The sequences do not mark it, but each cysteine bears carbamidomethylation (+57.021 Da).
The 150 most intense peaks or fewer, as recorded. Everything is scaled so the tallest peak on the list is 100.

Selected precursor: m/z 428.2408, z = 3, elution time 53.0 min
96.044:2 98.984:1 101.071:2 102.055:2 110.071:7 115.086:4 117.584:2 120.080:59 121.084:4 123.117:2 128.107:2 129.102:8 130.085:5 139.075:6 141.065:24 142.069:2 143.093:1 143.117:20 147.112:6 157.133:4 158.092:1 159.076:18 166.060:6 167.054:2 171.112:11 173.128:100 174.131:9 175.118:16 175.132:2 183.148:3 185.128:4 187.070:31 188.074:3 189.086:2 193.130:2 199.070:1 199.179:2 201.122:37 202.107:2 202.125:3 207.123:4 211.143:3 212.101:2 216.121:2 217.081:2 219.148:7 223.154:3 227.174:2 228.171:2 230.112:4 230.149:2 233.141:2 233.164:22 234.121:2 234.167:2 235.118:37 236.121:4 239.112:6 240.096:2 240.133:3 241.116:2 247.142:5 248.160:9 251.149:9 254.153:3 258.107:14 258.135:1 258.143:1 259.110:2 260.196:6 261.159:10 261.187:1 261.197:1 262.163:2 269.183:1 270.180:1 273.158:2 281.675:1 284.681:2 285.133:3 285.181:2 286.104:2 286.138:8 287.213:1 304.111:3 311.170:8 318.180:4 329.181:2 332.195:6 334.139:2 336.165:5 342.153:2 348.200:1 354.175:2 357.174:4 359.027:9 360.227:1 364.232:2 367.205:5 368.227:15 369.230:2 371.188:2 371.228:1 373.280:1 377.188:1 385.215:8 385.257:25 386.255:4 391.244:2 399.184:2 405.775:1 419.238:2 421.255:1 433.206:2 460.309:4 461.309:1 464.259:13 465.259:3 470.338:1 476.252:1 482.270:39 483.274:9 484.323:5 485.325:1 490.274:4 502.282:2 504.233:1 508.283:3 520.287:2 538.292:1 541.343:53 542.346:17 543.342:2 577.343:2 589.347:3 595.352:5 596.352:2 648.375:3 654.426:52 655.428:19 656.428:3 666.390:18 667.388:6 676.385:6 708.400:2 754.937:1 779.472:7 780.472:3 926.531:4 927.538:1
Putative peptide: ADAVFLALPHTK (99%)
Modified residues: none
Chemical formula: C60H95N15O16
Bonds covered: 10 of 11
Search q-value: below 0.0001
Species: Nitrospira moscoviensis
Observed mass: 1281.701 Da
Matched peaks: 120.080 F immonium, 482.270 y4, 187.070 b2, 666.390 y6, 159.076 a2, 258.107 b3, 464.259 y4-H2O, 248.160 y2, 483.274 y4 isotope, 385.215 y3, 286.138 internal DAV, 129.102 y1-H2O, 110.071 H immonium, 779.472 y7, 667.388 y6 isotope, 147.112 y1, 332.195 internal FLA, 336.165 internal PHT, 367.205 y3-H2O, 595.352 y5, 130.085 y1-NH3, 318.180 internal AVF, 357.174 b4, 230.112 a3, 121.084 F immonium isotope, 465.259 y4-H2O isotope, 780.472 y7 isotope, 648.375 y6-H2O, 188.074 b2 isotope, 259.110 b3 isotope, 230.149 y2-H2O, 419.238 internal ALPH, 329.181 a4, 577.343 y5-H2O, 240.096 b3-H2O, 596.352 y5 isotope, 433.206 internal DAVF, 360.227 internal VFL, 348.200 internal LPH
Probable second peptide in the scan: SLLGVPLR, 2+, precursor 427.78. Ions: 175.118 y1, 201.122 b2, 371.228 b4, 484.323 y4, 541.343 y5, 654.426 y6

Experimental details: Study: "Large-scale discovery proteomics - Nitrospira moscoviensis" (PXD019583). Sample: Nitrospira moscoviensis. Sample conditions: run type: fraction series; strain: M-1; genome: NZ_CP011801.1; material: cells; medium: NOB mineral salts medium with nitrite; setting: membrane bioreactor, steady state; extract: soluble protein fraction, high pH reversed-phase fractionated; fraction: high pH fraction 6. The sample was digested using trypsin. Source instrument: Q Exactive.